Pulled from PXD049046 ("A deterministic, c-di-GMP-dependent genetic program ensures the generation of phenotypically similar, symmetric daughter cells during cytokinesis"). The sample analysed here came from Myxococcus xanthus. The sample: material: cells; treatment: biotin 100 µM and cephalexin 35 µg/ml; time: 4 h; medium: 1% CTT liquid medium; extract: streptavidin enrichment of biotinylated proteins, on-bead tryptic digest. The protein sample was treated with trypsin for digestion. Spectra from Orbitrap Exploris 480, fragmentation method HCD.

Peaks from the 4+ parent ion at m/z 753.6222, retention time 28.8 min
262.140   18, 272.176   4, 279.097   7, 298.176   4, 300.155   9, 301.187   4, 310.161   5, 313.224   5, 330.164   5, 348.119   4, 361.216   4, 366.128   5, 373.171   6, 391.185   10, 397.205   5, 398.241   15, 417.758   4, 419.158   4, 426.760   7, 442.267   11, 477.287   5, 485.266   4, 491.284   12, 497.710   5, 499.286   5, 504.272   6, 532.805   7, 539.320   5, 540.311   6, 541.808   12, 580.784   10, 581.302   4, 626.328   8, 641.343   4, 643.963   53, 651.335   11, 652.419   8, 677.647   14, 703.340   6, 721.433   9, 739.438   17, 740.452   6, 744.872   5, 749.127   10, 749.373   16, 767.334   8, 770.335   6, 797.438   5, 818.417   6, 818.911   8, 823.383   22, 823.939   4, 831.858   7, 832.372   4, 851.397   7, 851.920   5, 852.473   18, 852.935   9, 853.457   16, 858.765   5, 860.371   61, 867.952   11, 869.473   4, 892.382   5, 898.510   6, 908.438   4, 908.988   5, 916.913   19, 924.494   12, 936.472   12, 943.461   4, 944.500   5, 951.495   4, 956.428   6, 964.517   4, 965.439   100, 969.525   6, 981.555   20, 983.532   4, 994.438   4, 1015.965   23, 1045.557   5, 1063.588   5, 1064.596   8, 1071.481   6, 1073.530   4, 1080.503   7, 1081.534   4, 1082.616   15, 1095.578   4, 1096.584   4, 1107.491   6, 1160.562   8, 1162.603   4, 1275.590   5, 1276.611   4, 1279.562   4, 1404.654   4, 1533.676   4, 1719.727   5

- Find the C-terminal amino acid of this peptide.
  It is lysine (K).

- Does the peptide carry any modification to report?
  None to report.

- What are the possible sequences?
  IAKEPISLETPIGEEEDSHLGDFIEDK
Reliability: very high, 99%

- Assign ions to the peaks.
  262.140 -> y2+ | 298.176 -> int(PIS) | 300.155 -> int(IGE) | 313.224 -> b3+ | 330.164 -> int(SLE) | 361.216 -> b7-H2O++ | 373.171 -> y3-H2O+ | 391.185 -> y3+ | 417.758 -> b8-H2O++ | 426.760 -> b8++ | 442.267 -> b4+ | 491.284 -> b9++ | 504.272 -> y4+ | 532.805 -> b10-H2O++ | 539.320 -> b5+ | 541.808 -> b10++ | 580.784 -> y10++ | 643.963 -> y17+++ | 651.335 -> y5+ | 677.647 -> y18+++ | 721.433 -> b7-H2O+ | 739.438 -> b7+ | 749.127 -> prec-H2O++++ | 749.373 -> b21+++ | 767.334 -> y13++ | 823.383 -> y7+ | 831.858 -> y14++ | 860.371 -> y15++ | 916.913 -> y16++ | 936.472 -> y8+ | 956.428 -> y17-H2O++ | 965.439 -> y17++ | 981.555 -> b9+ | 1015.965 -> y18++ | 1064.596 -> b10-H2O+ | 1071.481 -> y19-H2O++ | 1073.530 -> y9+ | 1080.503 -> y19++ | 1082.616 -> b10+ | 1160.562 -> y10+ | 1275.590 -> y11+ | 1276.611 -> y23-H2O++ | 1533.676 -> y13+ | 1719.727 -> y15+

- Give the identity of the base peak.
  The signal at m/z 965.439 is annotated y17++: the last 17 residues (PIGEEEDSHLGDFIEDK), charge 2+.